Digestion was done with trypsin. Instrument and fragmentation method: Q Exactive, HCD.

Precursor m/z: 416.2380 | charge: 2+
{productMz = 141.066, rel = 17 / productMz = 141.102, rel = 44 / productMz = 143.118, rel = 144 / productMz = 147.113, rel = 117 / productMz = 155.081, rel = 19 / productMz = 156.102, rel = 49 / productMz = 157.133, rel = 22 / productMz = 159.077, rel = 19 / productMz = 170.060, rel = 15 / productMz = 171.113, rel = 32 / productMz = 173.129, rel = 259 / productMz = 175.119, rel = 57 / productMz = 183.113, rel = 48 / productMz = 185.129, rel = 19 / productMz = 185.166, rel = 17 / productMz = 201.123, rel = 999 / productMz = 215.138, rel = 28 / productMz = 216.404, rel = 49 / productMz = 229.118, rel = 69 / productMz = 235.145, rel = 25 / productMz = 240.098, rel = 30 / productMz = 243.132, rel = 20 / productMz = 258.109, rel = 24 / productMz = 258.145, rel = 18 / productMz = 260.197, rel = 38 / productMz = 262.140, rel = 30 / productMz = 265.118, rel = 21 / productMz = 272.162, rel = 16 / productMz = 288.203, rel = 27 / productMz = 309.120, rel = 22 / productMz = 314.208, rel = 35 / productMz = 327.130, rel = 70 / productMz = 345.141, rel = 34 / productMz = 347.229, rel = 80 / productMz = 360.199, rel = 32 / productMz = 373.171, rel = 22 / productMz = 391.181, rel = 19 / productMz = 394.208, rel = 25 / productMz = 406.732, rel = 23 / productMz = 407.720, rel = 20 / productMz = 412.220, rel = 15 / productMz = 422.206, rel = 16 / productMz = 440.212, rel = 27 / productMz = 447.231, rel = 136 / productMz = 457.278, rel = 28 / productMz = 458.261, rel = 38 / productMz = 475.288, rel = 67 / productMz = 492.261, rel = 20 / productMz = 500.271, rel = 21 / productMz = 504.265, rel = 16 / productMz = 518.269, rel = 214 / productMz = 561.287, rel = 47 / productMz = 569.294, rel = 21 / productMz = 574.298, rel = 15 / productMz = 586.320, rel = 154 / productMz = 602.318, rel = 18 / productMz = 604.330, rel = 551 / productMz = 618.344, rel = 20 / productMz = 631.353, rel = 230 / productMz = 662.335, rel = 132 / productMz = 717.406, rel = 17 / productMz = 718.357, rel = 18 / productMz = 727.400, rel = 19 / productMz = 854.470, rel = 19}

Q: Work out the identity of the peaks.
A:
141.066 → int AS-H2O
157.133 → int LA-CO
159.077 → int AS
173.129 → a2
175.119 → y1
183.113 → b2-H2O
185.129 → int LA
201.123 → b2
272.162 → int LAS
314.208 → b3
360.199 → y4
407.720 → p-NH3^2
447.231 → y5
518.269 → y6
586.320 → b7
631.353 → y7

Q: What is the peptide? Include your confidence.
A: SLLASGGAR
Confidence: very high
Competing matches: none close

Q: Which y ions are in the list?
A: y1, y4, y5, y6 and y7.

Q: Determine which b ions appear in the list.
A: b2, b3 and b7.

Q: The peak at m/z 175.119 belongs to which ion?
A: The ion at m/z 175.119 is y1, corresponding to the last residue (R), charge 1+.